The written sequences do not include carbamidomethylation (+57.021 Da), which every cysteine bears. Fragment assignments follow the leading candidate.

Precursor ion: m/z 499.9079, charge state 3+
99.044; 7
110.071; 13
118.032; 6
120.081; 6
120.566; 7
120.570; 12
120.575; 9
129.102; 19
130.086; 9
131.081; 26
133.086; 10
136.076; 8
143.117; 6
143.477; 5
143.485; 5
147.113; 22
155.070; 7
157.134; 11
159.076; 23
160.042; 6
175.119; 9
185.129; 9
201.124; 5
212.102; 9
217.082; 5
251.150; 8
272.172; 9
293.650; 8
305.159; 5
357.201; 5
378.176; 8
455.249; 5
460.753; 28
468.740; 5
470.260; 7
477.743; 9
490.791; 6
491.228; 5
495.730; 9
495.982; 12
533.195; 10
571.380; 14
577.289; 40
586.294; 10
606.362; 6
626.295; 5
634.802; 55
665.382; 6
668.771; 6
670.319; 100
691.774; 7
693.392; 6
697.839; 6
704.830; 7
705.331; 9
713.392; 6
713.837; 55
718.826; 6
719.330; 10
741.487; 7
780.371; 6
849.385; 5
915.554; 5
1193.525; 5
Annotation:
147.113 y1+ +K
577.289 y9++
634.802 y10++ +D
670.319 y11++ +A
713.837 y12++ +S
159.076 b2+ +AS
129.102 y1-H2O+
130.086 y1-NH3+
626.295 y10-NH3++
704.830 y12-H2O++
212.102 b3-H2O+
131.081 a2+
705.331 y12-H2O++ iso1
Top candidate: ASADSM(+31.99)IDRVCIK
Probability: 35%

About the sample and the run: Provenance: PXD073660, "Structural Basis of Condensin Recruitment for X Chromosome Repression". organism=Caenorhabditis elegans. Recombinant proteins cross-linked with 0.5 mM BS3, cross-linked bands excised from SDS-PAGE, in-gel trypsin digest; Vanquish Neo with 50 cm µPAC Neo column, 60 min gradient; Orbitrap Ascend DDA, stepped HCD. Sample conditions: treatment: BS3 cross-linking; dose: 0.5 mM BS3; extract: in-gel trypsin digest of cross-linked bands. The proteins were cleaved with trypsin. The instrument in this experiment was Orbitrap Ascend.